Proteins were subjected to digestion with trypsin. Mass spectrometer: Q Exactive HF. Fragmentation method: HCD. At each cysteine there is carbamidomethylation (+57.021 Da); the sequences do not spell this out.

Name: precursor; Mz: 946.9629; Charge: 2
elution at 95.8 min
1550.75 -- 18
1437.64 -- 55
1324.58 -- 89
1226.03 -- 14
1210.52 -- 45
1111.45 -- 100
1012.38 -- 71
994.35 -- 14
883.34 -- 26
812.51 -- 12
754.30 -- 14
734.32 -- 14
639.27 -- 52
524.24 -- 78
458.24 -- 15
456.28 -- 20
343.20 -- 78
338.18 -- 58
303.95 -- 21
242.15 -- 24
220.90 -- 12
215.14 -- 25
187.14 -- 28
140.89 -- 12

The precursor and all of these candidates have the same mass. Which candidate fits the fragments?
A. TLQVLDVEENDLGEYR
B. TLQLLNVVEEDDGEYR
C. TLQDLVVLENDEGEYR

(B)

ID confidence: 99%
Fragment assignments:
1111.45	y9
1324.58	y11
343.20	b3
524.24	y4
1012.38	y8
338.18	y2
1437.64	y12
639.27	y5
1210.52	y10
187.14	a2
883.34	y7
215.14	b2
242.15	int(LQ)
456.28	b4
1550.75	y13
754.30	y6